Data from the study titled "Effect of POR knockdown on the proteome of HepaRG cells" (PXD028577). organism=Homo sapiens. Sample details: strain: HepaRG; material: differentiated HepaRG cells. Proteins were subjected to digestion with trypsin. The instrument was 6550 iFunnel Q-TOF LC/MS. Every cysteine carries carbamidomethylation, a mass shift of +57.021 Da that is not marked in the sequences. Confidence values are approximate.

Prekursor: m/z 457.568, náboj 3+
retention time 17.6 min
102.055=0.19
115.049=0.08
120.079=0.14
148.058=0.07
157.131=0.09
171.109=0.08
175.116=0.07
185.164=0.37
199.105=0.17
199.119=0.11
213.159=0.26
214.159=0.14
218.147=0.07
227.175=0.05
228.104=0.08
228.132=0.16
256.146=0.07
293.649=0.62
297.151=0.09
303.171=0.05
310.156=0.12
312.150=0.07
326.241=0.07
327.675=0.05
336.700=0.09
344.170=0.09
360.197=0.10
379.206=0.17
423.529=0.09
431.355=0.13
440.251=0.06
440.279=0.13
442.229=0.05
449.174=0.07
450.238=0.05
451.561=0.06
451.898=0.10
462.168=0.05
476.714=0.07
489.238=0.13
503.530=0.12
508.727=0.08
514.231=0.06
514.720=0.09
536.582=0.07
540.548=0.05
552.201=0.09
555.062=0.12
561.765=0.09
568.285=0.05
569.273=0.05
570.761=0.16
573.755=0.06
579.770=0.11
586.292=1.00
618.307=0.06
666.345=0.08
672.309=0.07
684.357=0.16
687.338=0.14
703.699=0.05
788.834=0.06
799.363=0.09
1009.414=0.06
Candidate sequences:
  VLIGGDETPEGQR, almost certain, 99%
PTMs: none; Theoretical neutral mass: 1369.6838 Da; Matched intensity: 58%; Cleavages seen: 9 of 12; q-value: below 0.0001; From protein: UDP-glucose 6-dehydrogenase (UGDH, O60701); Location: 178-190
Peak labels:
102.055: imm. E
115.049: int. GG
175.116: y1
185.164: a2
199.105: int. TP
213.159: b2
227.175: int. LI
228.132: int. IGG
293.649: y5 2+
303.171: y2
326.241: b3
344.170: y6 2+
360.197: y3
440.279: b5
451.561: precursor-H2O 3+
489.238: y4
514.720: y10-NH3 2+
568.285: y5-H2O
570.761: y11-H2O 2+
579.770: y11 2+
586.292: y5
666.345: b7-H2O
684.357: b7
687.338: y6
799.363: y7-NH3